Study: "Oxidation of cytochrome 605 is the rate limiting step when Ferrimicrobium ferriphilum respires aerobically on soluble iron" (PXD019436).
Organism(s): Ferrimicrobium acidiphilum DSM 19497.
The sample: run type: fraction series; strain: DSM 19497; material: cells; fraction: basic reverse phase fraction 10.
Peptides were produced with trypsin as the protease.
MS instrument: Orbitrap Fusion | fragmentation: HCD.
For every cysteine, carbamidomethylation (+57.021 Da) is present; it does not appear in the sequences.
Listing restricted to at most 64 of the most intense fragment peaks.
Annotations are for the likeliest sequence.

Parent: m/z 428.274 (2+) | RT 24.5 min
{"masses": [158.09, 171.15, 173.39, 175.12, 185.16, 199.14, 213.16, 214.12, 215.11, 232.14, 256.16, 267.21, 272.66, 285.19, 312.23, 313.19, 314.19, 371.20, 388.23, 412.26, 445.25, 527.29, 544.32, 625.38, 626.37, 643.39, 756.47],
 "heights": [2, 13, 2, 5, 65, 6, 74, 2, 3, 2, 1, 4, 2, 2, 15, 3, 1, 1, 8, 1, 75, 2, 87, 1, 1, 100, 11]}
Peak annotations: 158.09 is y1-17 | 171.15 is internal VV-28 | 175.12 is y1 | 185.16 is a2 | 199.14 is internal VV | 213.16 is b2 | 214.12 is internal VGG | 215.11 is y2-17 | 232.14 is y2 | 256.16 is internal VVG | 272.66 is y6(2+) | 312.23 is b3 | 313.19 is internal VVGG | 314.19 is y3-17 | 371.20 is y4-17 | 388.23 is y4 | 445.25 is y5 | 527.29 is y6-17 | 544.32 is y6 | 626.37 is y7-17 | 643.39 is y7 | 756.47 is y8
Best candidate: VLVVGGVGR [0.99]
Modified residues: none
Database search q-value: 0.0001
From protein: 1,2-epoxyphenylacetyl-CoA isomerase (paaG1, A0A0D8FU83)